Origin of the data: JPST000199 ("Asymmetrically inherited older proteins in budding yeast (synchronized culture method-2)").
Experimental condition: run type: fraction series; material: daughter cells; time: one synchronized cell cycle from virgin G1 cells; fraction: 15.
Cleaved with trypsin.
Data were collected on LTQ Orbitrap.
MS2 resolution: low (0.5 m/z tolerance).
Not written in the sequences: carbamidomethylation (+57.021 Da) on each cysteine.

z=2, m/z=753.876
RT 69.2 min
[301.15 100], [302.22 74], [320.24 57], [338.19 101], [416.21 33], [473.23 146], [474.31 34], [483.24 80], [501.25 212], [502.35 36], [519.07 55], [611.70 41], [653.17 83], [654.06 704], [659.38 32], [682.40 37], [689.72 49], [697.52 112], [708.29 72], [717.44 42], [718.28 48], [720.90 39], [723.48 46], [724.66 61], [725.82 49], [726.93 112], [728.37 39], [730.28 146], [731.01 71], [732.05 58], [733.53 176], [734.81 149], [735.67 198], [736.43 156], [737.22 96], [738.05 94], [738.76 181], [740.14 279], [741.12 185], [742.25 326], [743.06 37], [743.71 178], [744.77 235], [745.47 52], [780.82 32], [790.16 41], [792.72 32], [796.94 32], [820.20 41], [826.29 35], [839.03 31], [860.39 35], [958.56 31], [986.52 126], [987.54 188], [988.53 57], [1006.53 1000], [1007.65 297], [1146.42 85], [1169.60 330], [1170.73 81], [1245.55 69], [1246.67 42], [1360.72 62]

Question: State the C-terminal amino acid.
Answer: K = lysine.

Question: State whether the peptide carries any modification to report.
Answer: No, there is none to report.

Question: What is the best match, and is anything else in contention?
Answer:
1. ISHYPQCFIVDK | near certain

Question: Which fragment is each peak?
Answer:
1006.53	y8
1169.60	y9
654.06	y10^2
697.52	y11^2
338.19	b3
501.25	b4
1146.42	b9
1245.55	b10
1360.72	b11
320.24	b3-H2O
483.24	b4-H2O
708.29	b6-H2O
473.23	a4
744.77	prec-H2O^2
502.35	b4 13C
1007.65	y8 13C
1170.73	y9 13C
1246.67	b10 13C

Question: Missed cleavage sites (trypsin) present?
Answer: Missed sites: 0.

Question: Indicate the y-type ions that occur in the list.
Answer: y8, y9, y10 and y11.